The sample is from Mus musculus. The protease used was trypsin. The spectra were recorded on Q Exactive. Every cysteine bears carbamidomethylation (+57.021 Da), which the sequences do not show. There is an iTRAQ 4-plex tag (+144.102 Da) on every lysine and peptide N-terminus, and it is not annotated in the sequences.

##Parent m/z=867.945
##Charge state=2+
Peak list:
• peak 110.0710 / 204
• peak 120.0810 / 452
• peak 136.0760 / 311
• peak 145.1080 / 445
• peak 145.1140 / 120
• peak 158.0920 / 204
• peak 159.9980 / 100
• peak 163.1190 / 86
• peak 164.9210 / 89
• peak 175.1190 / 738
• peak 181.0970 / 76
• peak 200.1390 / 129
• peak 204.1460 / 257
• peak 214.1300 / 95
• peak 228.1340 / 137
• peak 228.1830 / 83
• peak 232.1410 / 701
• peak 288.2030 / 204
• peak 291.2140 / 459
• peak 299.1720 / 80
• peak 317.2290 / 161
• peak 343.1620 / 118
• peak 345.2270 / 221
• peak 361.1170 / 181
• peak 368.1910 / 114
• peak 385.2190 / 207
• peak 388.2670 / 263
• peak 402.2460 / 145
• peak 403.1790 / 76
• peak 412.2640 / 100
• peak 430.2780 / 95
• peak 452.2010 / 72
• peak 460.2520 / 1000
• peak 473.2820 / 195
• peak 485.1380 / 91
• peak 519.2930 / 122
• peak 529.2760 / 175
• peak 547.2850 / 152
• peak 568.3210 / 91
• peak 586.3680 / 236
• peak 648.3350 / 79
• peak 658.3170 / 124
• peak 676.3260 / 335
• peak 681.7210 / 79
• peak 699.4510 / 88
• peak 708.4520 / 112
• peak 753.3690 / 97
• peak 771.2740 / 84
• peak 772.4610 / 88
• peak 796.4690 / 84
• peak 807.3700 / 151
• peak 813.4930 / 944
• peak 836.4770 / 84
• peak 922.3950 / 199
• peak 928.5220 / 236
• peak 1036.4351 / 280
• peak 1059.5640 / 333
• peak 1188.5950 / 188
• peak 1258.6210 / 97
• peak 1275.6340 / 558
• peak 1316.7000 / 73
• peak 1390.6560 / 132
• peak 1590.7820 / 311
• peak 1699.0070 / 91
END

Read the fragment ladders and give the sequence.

In neutral form, the 2+ precursor at m/z 867.945 has a mass of 1733.875 Da.

y series | from C-terminus | start H2O + H+ (19.018):
y1 175.1190: +156.1012 = R
y2 288.2030: +113.0840 = L/I
y3 402.2460: +114.0430 = N
y4 473.2820: +71.0360 = A
y5 586.3680: +113.0860 = L/I
y6 699.4510: +113.0830 = L/I
y7 813.4930: +114.0420 = N
y8 928.5220: +115.0290 = D
y9 1059.5640: +131.0420 = M
y10 1188.5950: +129.0310 = E
y11 1275.6340: +87.0390 = S
y12 1390.6560: +115.0220 = a gap consistent with D
Step from the last y ion to MH+: 344.23 = perhaps L/I + S, or T + V, after taking off the terminal +144.10 (order unknown)

Beginning at a proton (1.007), read the b ions from the N-terminus:
b1 232.1410: +231.1337 = S with the terminal +144.10
b2 345.2270: +113.0860 = L/I
b3 460.2520: +115.0250 = a gap consistent with D
b4 547.2850: +87.0330 = S
b5 676.3260: +129.0410 = E
b6 807.3700: +131.0440 = M
b7 922.3950: +115.0250 = D
b8 1036.4351: +114.0401 = N

What the steps support is SL[115.0250 Da]SEMDNLLANLR; they leave the rest open. Leu and Ile weigh the same, so both are written L.

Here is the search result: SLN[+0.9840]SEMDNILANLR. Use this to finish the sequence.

115.0250: N[+0.9840], 115.027 by calculation
The whole peptide comes to 1733.874 Da, against 1733.875 measured.

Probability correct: 99%
Peak identities: 145.1080 = intact tag, 158.0920 = y1-NH3, 175.1190 = y1, 200.1390 = int. NI-CO, 204.1460 = a1, 228.1340 = int. NI, 232.1410 = b1, 288.2030 = y2, 299.1720 = int. LAN, 317.2290 = a2, 343.1620 = int. DNI, 345.2270 = b2, 361.1170 = int. MDN, 385.2190 = y3-NH3, 402.2460 = y3, 460.2520 = b3, 473.2820 = y4, 519.2930 = a4, 529.2760 = b4-H2O, 547.2850 = b4, 586.3680 = y5, 648.3350 = a5, 658.3170 = b5-H2O, 676.3260 = b5, 699.4510 = y6, 796.4690 = y7-NH3, 807.3700 = b6, 813.4930 = y7, 922.3950 = b7, 928.5220 = y8, 1036.4351 = b8, 1059.5640 = y9, 1188.5950 = y10, 1258.6210 = y11-NH3, 1275.6340 = y11, 1390.6560 = y12